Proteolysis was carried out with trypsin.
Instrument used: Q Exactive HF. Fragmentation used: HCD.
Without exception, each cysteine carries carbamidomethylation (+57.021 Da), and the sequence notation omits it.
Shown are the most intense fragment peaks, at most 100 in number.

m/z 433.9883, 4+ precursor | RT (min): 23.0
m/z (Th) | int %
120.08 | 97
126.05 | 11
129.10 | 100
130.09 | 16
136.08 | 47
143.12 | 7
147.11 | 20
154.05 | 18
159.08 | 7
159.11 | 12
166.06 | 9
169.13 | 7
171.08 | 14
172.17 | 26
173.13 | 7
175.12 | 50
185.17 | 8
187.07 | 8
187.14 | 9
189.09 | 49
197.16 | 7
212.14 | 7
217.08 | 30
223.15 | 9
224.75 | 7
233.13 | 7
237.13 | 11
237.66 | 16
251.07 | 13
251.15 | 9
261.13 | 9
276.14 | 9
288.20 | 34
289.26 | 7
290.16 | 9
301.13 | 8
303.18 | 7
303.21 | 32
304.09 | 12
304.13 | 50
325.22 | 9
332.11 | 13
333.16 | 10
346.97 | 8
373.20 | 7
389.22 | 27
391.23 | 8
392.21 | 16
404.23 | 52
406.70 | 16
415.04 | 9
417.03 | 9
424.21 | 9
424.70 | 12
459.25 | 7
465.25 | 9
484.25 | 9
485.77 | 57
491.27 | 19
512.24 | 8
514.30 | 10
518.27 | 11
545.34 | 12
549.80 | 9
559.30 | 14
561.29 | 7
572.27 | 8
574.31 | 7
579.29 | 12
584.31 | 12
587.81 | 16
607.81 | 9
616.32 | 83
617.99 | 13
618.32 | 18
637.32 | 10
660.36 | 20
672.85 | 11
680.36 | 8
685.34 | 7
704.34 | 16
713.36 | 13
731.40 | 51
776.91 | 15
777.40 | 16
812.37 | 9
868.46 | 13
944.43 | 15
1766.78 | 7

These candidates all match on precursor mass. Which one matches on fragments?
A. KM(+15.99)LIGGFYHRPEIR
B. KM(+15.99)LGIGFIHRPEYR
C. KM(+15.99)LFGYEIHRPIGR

Chosen: A (KM(+15.99)LIGGFYHRPEIR). b and y ions that find a matching peak: 13 for A, 9 for B and 4 for C.

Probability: 0.99
Peak identities: {"imm(F)": 120.08, "imm(Y)": 136.08, "y(1)": 175.12, "b(2)-CH4SO": 212.14, "b(2)": 276.14, "y(2)": 288.20, "b(3)-CH4SO": 325.22, "y(8)+++": 373.20, "b(3)": 389.22, "y(9)+++": 392.21, "y(6)++": 404.23, "y(7)++": 485.77, "y(4)": 514.30, "y(8)++": 559.30, "y(9)++": 587.81, "y(10)-NH3++": 607.81, "y(10)++": 616.32, "y(11)++": 672.85}